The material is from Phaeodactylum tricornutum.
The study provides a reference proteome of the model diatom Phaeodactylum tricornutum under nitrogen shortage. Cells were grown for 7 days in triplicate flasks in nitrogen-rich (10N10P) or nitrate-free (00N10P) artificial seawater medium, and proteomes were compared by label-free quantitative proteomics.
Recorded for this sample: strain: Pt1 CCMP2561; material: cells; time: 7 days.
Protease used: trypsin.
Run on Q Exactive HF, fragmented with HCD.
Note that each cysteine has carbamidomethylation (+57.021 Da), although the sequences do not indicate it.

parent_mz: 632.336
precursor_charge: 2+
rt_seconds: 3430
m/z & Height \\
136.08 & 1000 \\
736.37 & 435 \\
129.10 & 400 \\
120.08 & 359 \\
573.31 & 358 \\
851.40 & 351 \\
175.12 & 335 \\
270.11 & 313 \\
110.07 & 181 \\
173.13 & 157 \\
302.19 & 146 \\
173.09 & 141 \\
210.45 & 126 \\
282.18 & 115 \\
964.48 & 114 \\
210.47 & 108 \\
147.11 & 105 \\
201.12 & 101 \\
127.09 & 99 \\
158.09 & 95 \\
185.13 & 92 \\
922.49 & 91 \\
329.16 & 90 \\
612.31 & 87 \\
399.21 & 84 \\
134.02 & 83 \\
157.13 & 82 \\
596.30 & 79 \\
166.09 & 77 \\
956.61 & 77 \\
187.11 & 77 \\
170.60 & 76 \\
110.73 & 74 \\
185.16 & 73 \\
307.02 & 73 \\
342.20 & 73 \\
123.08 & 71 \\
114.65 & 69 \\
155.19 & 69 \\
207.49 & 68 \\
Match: VSLLDYGAGNVR
ID confidence: 0.99
Competing matches: -
Formula: C55H90N16O18; Calculated mass: 1262.6619 Da; Explained intensity: 49%; Bond coverage: 6 of 11; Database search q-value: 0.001; Measured neutral mass: 1262.657 Da
Annotation: 136.08 [imm Y], 736.37 [y7], 573.31 [y6], 851.40 [y8], 175.12 [y1], 173.13 [int. SL-CO], 282.18 [b3-H2O], 964.48 [y9], 201.12 [int. SL], 158.09 [y1-NH3], 187.11 [b2], 342.20 [int. LLD]